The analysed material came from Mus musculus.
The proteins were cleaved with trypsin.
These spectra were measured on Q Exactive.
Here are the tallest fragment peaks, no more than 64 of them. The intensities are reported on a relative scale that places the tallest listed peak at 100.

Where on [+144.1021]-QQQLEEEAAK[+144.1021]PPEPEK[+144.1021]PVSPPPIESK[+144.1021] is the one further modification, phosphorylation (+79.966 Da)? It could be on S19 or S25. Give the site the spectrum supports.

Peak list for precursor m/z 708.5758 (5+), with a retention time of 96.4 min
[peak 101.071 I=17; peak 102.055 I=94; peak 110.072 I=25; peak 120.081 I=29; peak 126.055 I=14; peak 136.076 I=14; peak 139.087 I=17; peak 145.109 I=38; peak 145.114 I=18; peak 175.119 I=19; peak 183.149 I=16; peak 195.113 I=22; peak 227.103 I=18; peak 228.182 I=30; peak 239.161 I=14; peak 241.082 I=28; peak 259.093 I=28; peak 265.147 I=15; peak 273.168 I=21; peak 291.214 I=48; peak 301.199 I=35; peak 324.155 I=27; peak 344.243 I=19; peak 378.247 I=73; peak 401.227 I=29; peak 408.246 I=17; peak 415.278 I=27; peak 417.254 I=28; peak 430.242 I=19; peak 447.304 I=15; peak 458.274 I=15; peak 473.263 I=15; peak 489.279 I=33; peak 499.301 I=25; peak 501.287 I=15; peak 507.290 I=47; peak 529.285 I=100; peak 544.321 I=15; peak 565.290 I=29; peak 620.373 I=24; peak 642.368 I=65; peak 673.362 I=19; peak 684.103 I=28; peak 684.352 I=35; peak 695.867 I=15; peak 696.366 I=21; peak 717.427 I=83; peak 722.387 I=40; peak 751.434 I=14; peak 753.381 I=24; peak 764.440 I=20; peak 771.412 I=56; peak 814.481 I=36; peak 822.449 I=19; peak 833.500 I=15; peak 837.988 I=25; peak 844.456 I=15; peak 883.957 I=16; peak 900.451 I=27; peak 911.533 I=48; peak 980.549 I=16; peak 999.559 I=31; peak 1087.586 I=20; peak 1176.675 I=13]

Looking at y(2) at 378.247, y(5) at 717.427 and y(7) at 911.533, the match is with S19, not with S25. Site = S19; peptide = [+144.1021]-QQQLEEEAAK[+144.1021]PPEPEK[+144.1021]PVS[+79.9663]PPPIESK[+144.1021].

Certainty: 99%
Annotation: 101.07 is Q immonium; 102.06 is E immonium; 145.11 is whole tag; 195.11 is internal-PP; 227.10 is internal-PE; 241.08 is internal-EE-H2O; 259.09 is internal-EE; 273.17 is b(1); 291.21 is y(1); 324.16 is internal-PPE; 344.24 is internal-AK[+144.1021]; 378.25 is y(2); 401.23 is b(2); 415.28 is internal-AAK[+144.1021]; 489.28 is y(3)-H2O; 499.30 is internal-PEK[+144.1021]; 501.29 is a(3); 507.29 is y(3); 529.29 is b(3); 544.32 is internal-EAAK[+144.1021]; 620.37 is y(4); 642.37 is b(4); 717.43 is y(5); 722.39 is b(10)(2+); 771.41 is b(5); 814.48 is y(6); 822.45 is internal-PPEPEK[+144.1021]; 837.99 is y(13)-H3PO4(2+); 883.96 is b(13)(2+); 900.45 is b(6); 911.53 is y(7); 980.55 is y(8)-H3PO4; 999.56 is y(16)-H3PO4(2+); 1176.68 is y(10)-H3PO4